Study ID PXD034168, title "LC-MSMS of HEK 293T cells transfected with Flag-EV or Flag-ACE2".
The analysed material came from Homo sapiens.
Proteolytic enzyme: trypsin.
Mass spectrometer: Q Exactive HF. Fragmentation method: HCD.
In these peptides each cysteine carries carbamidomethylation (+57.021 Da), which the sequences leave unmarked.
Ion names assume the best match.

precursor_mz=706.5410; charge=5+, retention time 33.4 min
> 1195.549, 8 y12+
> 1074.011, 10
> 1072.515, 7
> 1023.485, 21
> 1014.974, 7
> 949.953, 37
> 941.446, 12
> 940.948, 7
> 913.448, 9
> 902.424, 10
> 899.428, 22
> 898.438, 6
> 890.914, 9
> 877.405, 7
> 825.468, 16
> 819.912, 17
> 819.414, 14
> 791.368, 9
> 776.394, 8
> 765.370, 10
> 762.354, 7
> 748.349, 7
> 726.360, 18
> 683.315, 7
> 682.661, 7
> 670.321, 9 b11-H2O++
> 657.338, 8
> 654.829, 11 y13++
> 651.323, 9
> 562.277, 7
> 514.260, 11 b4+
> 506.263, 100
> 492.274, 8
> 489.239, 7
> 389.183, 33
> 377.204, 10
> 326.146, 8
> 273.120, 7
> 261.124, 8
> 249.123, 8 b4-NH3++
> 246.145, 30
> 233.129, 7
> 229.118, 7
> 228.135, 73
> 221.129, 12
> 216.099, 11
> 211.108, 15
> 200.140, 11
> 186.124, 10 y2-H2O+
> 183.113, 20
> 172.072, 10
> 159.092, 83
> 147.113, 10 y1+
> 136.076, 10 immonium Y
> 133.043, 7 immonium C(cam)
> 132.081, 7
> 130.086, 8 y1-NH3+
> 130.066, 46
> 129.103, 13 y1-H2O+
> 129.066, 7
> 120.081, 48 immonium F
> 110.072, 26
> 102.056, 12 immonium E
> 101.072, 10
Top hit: VREEEIEELD[Methyl]TLLSNFCELSTPGGVENSYGK
Certainty: 10%
Other candidates: VREEEIEELDTLLSNFCE[Methyl]LSTPGGVENSYGK (prob. 5%); VREEE[Methyl]IEELDTLLSNFCELSTPGGVENSYGK (prob. 5%); VREEEIE[Methyl]ELDTLLSNFCELSTPGGVENSYGK (prob. 5%)
Positional isomers that this scan does not fully resolve.
Measured neutral mass: 3527.669 Da